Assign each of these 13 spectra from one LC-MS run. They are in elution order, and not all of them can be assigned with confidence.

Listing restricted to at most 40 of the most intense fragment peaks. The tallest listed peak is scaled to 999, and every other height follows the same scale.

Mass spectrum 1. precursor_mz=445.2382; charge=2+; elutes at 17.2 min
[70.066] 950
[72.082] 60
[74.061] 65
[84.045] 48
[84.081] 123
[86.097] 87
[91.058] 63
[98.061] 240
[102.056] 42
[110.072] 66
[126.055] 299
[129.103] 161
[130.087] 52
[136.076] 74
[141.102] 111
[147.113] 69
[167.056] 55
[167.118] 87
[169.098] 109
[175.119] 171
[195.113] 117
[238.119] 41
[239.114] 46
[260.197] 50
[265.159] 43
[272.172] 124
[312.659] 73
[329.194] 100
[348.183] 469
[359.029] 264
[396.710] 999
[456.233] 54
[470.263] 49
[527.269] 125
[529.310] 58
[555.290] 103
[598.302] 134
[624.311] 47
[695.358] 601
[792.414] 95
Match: PPPAASGHR
Conf.: strong, 90%
Lower-ranked matches: nothing close
PTMs: none | Elemental formula: C38H60N14O11 | Observed mass: 888.462 Da | Termini: one end was not made by the enzyme
Annotated peaks:
396.710  y8 2+
70.066  immonium P
695.358  y7
348.183  y7 2+
175.119  y1
598.302  y6
527.269  y5
195.113  b2
141.102  int PA-CO
169.098  int PA
792.414  y8
167.118  a2
110.072  immonium H
456.233  y4

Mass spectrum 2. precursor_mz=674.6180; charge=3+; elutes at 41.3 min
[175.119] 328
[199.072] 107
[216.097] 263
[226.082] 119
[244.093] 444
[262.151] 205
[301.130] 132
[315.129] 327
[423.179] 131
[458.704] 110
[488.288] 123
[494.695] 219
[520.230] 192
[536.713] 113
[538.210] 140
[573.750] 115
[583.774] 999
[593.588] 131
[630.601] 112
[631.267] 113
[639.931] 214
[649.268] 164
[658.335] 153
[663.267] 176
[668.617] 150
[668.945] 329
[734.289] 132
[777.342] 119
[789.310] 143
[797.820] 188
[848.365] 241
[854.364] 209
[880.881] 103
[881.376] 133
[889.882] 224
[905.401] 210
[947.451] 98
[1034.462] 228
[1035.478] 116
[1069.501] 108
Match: NEAIQAAHDSVAQEGQC(+57.02)R with a calcium ion in place of two protons (+37.947 Da) (unlocalised)
Conf.: strong, 90%
Lower-ranked matches: nothing close
Observed mass: 2020.832 Da
Annotated peaks:
244.093  b2
668.945  prec-NH3 3+
175.119  y1
315.129  b3
216.097  a2
848.365  y7
1034.462  y9
889.882  y16 2+
494.695  b9 2+
854.364  y15 2+
520.230  y4
797.820  y14 2+
649.268  y5
668.617  prec-H2O 3+
789.310  y14-NH3 2+
538.210  b10 2+
881.376  y16-NH3 2+
593.588  y16 3+
226.082  b2-H2O
631.267  y5-H2O
880.881  y16-H2O 2+

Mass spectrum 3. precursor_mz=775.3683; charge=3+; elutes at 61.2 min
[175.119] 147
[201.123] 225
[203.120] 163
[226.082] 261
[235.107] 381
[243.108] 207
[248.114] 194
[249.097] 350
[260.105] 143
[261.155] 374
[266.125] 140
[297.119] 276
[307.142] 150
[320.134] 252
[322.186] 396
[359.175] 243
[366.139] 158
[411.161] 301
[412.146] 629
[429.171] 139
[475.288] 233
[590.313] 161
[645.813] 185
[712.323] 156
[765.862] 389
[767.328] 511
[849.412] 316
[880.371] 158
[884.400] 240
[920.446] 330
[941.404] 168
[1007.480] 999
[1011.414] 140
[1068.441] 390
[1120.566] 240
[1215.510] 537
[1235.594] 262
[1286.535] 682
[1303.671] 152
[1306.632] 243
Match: VMQVVTQDGAGTSHTTYLQC(+57.02)K
Conf.: weak, 50%
Lower-ranked matches: nothing close
Observed mass: 2323.083 Da
Annotated peaks:
359.175  b3
884.400  y16 2+
203.120  a2
712.323  y13 2+
307.142  y2

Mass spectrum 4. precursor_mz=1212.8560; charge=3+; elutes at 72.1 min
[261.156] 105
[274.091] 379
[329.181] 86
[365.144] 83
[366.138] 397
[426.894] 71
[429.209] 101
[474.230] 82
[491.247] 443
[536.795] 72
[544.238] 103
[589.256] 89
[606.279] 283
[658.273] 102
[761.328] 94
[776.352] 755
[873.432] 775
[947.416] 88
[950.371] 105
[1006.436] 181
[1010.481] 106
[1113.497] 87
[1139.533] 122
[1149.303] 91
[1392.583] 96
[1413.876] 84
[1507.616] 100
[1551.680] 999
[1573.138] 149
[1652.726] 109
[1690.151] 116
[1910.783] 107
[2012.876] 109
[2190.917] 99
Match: QISYNC(+57.02)SDLDQSN(+0.98)VTEETPEGEEHPVADTENK
Conf.: very weak, 35%
Lower-ranked matches: QISYNC(+57.02)SDLDQSNVTEETPEGEEHPVADTENK picked at isotope +1, very weak, 30%; QISYN(+0.98)C(+57.02)SDLDQSNVTEETPEGEEHPVADTENK, very weak, 10%; QISYNC(+57.02)SDLDQ(+0.98)SNVTEETPEGEEHPVADTENK, very weak, 10%
Observed mass: 3635.546 Da
Annotated peaks, assuming the first:
1551.680  y14
873.432  y8
776.352  y14 2+
491.247  y4
606.279  b5
1006.436  y18 2+
1573.138  y28 2+
1139.533  y10
1652.726  y15
1010.481  y9
261.156  y2
950.371  b8-H2O
1507.616  b27-NH3 2+
1392.583  y25 2+
589.256  b5-NH3
947.416  y17-NH3 2+
1113.497  y20 2+
329.181  b3
365.144  int SYN
474.230  b4-H2O

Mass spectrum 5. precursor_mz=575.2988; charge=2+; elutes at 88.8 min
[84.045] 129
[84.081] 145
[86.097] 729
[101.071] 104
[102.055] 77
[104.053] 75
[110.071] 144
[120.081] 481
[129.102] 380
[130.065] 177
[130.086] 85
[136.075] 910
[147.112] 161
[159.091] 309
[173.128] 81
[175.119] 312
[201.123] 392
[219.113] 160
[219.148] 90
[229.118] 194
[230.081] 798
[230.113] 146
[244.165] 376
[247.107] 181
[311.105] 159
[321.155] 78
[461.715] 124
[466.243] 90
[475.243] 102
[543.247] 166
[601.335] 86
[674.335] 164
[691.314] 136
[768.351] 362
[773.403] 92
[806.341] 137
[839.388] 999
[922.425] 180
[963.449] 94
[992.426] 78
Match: DLFVTVDDPK picked at isotope +1
Conf.: strong, 85%
Lower-ranked matches: nothing close
PTMs: none | Elemental formula: C52H81N11O18 | Observed mass: 1148.583 Da (M+1 peak)
Annotated peaks:
86.097  immonium L/I
120.081  immonium F
201.123  a2
129.102  y1-H2O
244.165  y2
229.118  b2
674.335  y6
147.112  y1
84.081  immonium K-NH3
773.403  y7
130.086  y1-NH3

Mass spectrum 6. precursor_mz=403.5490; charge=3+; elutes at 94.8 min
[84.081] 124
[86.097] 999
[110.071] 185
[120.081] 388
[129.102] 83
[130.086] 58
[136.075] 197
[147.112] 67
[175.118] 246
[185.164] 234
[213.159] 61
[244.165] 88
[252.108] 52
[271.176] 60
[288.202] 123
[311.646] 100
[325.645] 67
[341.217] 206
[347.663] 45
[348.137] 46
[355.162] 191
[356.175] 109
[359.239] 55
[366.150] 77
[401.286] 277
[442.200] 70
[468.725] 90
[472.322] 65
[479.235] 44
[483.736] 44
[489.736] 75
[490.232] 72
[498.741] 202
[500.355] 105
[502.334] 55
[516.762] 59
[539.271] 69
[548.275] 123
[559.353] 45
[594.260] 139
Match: LVLGDNSLAIR and a calcium ion in place of two protons (+37.947 Da), position not fixed by the fragments
Conf.: strong, 90%
Lower-ranked matches: nothing close
Observed mass: 1207.625 Da
Annotated peaks:
86.097  immonium L/I
175.118  y1
185.164  a2
498.741  y9 2+
288.202  y2
548.275  y10 2+
489.736  y9-H2O 2+
490.232  y9-NH3 2+
442.200  y8 2+
539.271  y10-H2O 2+
472.322  y4
213.159  b2
271.176  y2-NH3
359.239  y3
559.353  y5

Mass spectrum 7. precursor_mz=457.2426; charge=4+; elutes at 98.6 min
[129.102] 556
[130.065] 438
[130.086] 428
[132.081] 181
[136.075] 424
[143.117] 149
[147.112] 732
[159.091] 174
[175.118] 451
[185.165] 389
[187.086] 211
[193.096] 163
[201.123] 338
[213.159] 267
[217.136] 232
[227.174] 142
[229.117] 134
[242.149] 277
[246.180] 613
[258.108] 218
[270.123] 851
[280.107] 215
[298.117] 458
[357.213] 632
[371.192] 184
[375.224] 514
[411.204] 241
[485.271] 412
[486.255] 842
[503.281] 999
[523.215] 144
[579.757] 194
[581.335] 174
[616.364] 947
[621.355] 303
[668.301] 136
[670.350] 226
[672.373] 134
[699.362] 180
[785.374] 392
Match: DLKLNNVMLN(+0.98)SEGHIK
Conf.: very weak, 25%
Lower-ranked matches: DLKLNN(+0.98)VMLNSEGHIK, very weak, 20%; DLKLN(+0.98)NVMLNSEGHIK, very weak, 15%
Observed mass: 1824.941 Da
Annotated peaks, assuming the first:
147.112  y1
357.213  b3
129.102  y1-H2O
130.086  y1-NH3
785.374  y7
201.123  a2
670.350  y6
229.117  b2

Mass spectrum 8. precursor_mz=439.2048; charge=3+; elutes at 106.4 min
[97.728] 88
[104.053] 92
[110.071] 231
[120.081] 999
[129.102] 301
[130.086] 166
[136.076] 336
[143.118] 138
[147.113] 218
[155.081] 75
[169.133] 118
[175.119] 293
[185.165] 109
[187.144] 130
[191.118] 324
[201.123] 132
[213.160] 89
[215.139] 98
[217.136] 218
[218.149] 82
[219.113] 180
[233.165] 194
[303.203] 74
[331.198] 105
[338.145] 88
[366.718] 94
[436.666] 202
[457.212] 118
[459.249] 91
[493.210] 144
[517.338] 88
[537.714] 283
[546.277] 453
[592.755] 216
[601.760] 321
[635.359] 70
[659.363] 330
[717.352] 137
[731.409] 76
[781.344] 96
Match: IFNTWLGDPSK with a calcium ion in place of two protons (+37.947 Da); the site is not settled
Conf.: weak, 40%
Lower-ranked matches: nothing close
Observed mass: 1314.593 Da
Annotated peaks:
120.081  immonium F
601.760  y10 2+
129.102  y1-H2O
147.113  y1
592.755  y10-H2O 2+
233.165  a2
130.086  y1-NH3
331.198  y3

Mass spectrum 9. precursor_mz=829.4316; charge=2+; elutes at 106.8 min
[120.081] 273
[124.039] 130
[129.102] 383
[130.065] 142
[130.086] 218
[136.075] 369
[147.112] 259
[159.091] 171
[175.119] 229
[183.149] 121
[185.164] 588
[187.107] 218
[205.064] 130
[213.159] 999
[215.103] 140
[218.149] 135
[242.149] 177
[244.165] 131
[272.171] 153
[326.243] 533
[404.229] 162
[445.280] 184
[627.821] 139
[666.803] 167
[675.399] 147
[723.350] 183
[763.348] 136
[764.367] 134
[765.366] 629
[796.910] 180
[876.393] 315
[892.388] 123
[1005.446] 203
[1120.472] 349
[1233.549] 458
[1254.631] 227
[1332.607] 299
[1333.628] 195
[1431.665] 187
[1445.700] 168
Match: VLLVIDEPHTDWAK, carrying a sodium ion in place of a proton (+21.982 Da) at an undetermined site
Conf.: strong, 90%
Lower-ranked matches: nothing close
Observed mass: 1656.849 Da
Annotated peaks:
213.159  b2
185.164  a2
326.243  b3
1233.549  y10
129.102  y1-H2O
1120.472  y9
1332.607  y11
147.112  y1
1254.631  b11
130.086  y1-NH3
723.350  y12 2+
159.091  immonium W
1445.700  y12
666.803  y11 2+
404.229  y3
675.399  b6
627.821  b11 2+
218.149  y2

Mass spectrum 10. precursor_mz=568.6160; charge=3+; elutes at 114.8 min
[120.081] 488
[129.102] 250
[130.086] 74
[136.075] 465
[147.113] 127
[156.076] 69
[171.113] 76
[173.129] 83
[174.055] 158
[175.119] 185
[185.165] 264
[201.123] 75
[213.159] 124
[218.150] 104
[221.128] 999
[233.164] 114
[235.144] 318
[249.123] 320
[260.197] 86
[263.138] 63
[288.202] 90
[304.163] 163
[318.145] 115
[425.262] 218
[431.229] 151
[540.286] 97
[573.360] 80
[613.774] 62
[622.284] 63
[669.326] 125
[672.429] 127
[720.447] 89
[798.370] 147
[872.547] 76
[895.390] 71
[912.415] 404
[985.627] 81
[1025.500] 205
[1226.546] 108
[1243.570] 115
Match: TGRHNSM(+15.99)NQKTTNAK
Conf.: very weak, 30%
Lower-ranked matches: EFGPVVIDYGKVQSK plus a calcium ion in place of two protons (+37.947 Da), site not determined, very weak, 5%
Observed mass: 1702.826 Da
Annotated peaks, assuming the first:
129.102  y1-H2O
147.113  y1
218.150  y2
201.123  y2-NH3
130.086  y1-NH3

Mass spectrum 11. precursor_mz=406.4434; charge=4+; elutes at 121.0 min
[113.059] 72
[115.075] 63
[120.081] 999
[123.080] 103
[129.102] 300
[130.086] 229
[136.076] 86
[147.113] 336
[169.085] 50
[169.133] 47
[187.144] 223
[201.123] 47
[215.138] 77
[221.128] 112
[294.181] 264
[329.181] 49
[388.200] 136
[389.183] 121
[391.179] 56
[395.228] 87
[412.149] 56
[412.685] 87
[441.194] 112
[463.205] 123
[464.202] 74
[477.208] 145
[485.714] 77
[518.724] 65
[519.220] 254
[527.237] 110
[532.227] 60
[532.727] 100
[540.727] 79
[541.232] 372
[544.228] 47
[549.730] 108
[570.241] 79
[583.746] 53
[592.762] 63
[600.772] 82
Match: TLNPVFNEQFTFK, carrying a calcium ion in place of two protons (+37.947 Da) at an undetermined site
Conf.: strong, 90%
Lower-ranked matches: nothing close
Observed mass: 1621.744 Da
Annotated peaks:
120.081  immonium F
147.113  y1
129.102  y1-H2O
294.181  y2
130.086  y1-NH3
187.144  a2
549.730  y8 2+
395.228  y3
540.727  y8-H2O 2+
215.138  b2
329.181  b3

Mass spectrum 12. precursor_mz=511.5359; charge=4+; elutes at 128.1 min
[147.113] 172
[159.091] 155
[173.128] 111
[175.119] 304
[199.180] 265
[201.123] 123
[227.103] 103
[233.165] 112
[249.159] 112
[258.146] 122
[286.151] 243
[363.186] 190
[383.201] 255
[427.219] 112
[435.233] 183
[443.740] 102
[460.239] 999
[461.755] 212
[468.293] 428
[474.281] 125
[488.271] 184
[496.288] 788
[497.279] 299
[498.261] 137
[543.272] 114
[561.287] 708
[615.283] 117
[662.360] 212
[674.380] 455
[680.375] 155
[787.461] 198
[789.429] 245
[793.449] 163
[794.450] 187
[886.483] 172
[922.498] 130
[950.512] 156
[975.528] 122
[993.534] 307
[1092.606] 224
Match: REPLPSLEAVYLITPSEK picked at isotope +1
Conf.: very strong, 99%
Lower-ranked matches: nothing close
PTMs: none | Elemental formula: C93H152N22O29 | Observed mass: 2042.114 Da (M+1 peak)
Annotated peaks:
460.239  y4
496.288  b4
561.287  y5
674.380  y6
468.293  a4
993.534  b9
497.279  b9 2+
383.201  b3
286.151  b2
1092.606  b10
461.755  b8 2+
662.360  b6-H2O
787.461  y7
363.186  y3
794.450  b7 iso1
488.271  b9-H2O 2+
147.113  y1
793.449  b7
950.512  y8
680.375  b6
922.498  b8
201.123  int SL
975.528  b9-H2O
258.146  y2-H2O
543.272  y5-H2O
427.219  int PSLE
173.128  int SL-CO
227.103  int EP

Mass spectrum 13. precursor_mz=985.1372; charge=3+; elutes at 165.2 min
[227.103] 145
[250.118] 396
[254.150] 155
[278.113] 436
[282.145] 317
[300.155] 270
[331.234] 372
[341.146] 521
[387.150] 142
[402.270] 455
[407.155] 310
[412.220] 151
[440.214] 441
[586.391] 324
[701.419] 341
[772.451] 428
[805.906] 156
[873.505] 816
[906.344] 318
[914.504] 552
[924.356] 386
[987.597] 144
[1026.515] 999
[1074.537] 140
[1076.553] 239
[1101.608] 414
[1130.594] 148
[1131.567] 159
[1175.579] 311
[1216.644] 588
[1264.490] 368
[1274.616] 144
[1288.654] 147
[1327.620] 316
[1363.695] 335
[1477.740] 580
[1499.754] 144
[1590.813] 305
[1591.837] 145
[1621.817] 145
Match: EAVGDDESVPENVLNFDDLTADALAALK and a sodium ion in place of a proton (+21.982 Da), position not fixed by the fragments
Conf.: strong, 90%
Lower-ranked matches: nothing close
Observed mass: 2952.390 Da
Annotated peaks:
1026.515  y19 2+
873.505  y9
1216.644  y12
1477.740  y14
402.270  y4
772.451  y8
1101.608  y11
331.234  y3
1264.490  b12
701.419  y7
1363.695  y13
586.391  y6
282.145  b3-H2O
1327.620  y25 2+
1175.579  y22-NH3 2+
1590.813  y15
300.155  b3
387.150  int VGDD

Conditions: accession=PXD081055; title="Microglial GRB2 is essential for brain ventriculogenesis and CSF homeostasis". Species: Mus musculus. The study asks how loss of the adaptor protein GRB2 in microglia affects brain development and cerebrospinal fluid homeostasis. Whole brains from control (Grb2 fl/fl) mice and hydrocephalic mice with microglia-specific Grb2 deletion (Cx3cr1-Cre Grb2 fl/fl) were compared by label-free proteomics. Sample conditions: material: whole brain; genotype: wild type (Grb2 fl/fl control). Digestion enzyme: trypsin. Instrument: Q Exactive Plus, HCD.